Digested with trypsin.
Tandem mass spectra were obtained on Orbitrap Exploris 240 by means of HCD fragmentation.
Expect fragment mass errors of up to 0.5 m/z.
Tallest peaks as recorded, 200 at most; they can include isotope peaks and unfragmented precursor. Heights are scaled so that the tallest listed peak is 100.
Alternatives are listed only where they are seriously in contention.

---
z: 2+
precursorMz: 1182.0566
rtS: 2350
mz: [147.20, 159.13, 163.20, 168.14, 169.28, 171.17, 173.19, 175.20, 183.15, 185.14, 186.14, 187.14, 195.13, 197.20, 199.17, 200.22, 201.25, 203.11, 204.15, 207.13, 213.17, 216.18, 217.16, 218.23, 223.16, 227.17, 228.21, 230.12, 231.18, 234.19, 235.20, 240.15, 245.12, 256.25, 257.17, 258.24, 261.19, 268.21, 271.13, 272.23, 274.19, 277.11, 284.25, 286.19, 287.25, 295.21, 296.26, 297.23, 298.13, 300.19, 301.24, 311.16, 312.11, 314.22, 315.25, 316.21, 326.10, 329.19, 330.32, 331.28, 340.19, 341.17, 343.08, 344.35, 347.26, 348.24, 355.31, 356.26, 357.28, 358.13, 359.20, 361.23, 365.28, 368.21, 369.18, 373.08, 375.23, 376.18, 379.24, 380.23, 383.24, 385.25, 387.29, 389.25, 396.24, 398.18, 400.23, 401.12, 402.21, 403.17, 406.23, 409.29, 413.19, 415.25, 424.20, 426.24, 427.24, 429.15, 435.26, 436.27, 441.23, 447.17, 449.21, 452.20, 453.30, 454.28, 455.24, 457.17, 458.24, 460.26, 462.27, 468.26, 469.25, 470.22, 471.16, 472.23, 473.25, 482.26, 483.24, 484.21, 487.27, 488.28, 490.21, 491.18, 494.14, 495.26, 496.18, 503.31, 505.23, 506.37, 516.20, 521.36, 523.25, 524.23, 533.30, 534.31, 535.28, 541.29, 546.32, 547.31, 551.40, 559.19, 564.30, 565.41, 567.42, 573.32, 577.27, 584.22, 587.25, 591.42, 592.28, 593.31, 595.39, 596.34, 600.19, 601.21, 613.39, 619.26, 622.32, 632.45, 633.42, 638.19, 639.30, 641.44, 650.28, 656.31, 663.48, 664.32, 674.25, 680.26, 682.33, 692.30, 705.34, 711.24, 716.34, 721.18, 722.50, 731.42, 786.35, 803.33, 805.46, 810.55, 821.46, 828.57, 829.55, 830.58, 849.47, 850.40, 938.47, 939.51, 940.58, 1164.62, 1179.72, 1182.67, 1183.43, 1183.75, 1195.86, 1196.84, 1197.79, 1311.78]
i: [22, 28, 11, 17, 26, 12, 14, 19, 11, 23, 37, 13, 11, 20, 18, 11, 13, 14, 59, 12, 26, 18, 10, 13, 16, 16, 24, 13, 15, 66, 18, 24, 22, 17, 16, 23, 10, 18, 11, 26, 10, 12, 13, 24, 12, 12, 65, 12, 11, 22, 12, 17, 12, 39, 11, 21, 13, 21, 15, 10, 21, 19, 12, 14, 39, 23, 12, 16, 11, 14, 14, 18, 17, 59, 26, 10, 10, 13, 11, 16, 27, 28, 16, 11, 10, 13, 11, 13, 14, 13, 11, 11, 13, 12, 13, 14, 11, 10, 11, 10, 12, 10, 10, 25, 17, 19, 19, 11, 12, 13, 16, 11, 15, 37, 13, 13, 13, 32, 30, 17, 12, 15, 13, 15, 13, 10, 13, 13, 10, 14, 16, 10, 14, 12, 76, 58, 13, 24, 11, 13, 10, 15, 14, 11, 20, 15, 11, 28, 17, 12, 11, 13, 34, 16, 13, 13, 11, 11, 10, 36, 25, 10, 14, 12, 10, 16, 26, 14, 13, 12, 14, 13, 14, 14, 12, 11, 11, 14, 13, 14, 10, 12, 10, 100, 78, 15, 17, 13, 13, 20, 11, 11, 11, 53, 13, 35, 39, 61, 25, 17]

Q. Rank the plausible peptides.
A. ETTSSADEMTDPAAQPVVWISK (confidence 99%)

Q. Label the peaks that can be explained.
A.
- 147.20: y1
- 159.13: W immonium
- 203.11: a2
- 213.17: b2-H2O
- 231.18: b2
- 234.19: y2
- 314.22: b3-H2O
- 347.26: y3
- 488.28: b5-H2O
- 533.30: y4
- 577.27: b6
- 632.45: y5
- 692.30: b7
- 731.42: y6
- 803.33: b8-H2O
- 821.46: b8
- 828.57: y7
- 1195.86: y11

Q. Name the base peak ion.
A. m/z 828.57 is identified as y7, representing the last 7 residues (PVVWISK), charge 1+.